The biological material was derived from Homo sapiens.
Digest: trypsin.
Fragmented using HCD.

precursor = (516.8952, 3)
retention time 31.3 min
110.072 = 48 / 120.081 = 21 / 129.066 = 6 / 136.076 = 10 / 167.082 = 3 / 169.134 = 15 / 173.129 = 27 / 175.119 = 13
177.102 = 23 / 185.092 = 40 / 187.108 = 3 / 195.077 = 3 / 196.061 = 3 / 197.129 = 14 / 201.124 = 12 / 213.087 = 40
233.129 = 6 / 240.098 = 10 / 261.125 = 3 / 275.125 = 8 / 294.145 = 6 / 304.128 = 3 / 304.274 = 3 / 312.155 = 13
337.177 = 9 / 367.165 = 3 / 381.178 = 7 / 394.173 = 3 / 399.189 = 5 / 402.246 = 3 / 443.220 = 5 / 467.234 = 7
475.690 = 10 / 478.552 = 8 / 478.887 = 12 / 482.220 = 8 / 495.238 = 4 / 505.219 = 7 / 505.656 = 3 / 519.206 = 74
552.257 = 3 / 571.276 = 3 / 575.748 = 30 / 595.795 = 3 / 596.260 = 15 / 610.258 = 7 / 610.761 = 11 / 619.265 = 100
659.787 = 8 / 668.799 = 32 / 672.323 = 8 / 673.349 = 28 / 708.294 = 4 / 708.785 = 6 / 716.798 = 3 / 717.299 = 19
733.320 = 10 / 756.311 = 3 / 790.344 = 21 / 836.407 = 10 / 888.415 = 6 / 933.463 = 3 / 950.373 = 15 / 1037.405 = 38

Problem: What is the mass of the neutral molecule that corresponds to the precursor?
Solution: In daltons, 1547.664, from (m/z − 1.00728) × 3.

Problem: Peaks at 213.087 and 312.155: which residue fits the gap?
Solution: The gap is 99.068, which matches valine (V), residue mass 99.068.

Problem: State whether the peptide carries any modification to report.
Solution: Yes, report carbamidomethylation on C7 and carbamidomethylation on C12.

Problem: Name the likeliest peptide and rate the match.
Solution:
#1 DPVSISC[Carbamidomethyl]GHNFC[Carbamidomethyl]R, probability 0.99

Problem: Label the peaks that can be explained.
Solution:
| m/z | ion |
|---|---|
| 619.265 | y10^2 |
| 519.206 | y8^2 |
| 110.072 | imm(H) |
| 185.092 | a2 |
| 213.087 | b2 |
| 1037.405 | y8 |
| 668.799 | y11^2 |
| 575.748 | y9^2 |
| 173.129 | SI-CO internal |
| 120.081 | imm(F) |
| 790.344 | y6 |
| 596.260 | y4 |
| 169.134 | PV-CO internal |
| 950.373 | y7 |
| 197.129 | PV internal |
| 312.155 | b3 |
| 175.119 | y1 |
| 478.887 | y12^3+i |
| 201.124 | SI internal |
| 733.320 | y5 |
| 475.690 | y7^2 |
| 478.552 | y12^3 |
| 482.220 | y3 |
| 381.178 | b4-H2O |
| 610.258 | y10-H2O^2 |
| 294.145 | b3-H2O |
| 399.189 | b4 |
| 367.165 | y5^2 |
| 187.108 | VS internal |
| 195.077 | b2-H2O |